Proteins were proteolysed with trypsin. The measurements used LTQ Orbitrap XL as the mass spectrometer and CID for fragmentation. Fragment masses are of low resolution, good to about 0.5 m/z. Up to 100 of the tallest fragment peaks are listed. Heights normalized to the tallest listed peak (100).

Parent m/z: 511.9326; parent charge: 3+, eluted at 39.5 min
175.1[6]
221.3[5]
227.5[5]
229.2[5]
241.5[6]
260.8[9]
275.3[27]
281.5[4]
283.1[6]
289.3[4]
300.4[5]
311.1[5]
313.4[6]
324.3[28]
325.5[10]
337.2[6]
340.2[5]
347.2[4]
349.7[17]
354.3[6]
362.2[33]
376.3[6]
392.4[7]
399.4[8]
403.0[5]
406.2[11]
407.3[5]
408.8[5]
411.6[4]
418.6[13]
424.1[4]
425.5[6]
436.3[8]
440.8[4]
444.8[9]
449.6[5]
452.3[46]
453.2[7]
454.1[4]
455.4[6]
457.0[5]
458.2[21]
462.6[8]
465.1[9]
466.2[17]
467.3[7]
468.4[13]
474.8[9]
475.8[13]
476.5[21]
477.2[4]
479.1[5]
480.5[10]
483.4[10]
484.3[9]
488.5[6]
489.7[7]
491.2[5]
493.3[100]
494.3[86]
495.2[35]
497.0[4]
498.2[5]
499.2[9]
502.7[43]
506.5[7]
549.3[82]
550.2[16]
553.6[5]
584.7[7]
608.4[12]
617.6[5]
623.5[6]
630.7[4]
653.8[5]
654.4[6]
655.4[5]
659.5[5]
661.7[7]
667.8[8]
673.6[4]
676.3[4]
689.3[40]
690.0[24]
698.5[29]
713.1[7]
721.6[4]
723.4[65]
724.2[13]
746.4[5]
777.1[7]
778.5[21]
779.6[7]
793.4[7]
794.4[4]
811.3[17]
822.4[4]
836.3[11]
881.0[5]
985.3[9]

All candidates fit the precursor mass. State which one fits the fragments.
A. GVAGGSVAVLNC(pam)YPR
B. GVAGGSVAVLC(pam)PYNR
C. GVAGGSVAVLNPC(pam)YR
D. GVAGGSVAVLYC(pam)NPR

B fits best. The b and y ions that match come to 11 for A, 16 for B, 11 for C and 11 for D.

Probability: 90%
Interpreted peaks: b11++ = 493.3, y4 = 549.3, y5 = 723.4, y3 = 452.3, y13++ = 689.3, y5++ = 362.2, b9 = 698.5, y4++ = 275.3, b9++ = 349.7, y4 iso1 = 550.2, y7++ = 468.4, y5 iso1 = 724.2, b10++ = 406.2, y6 = 836.3, y3 iso1 = 453.2, y1 = 175.1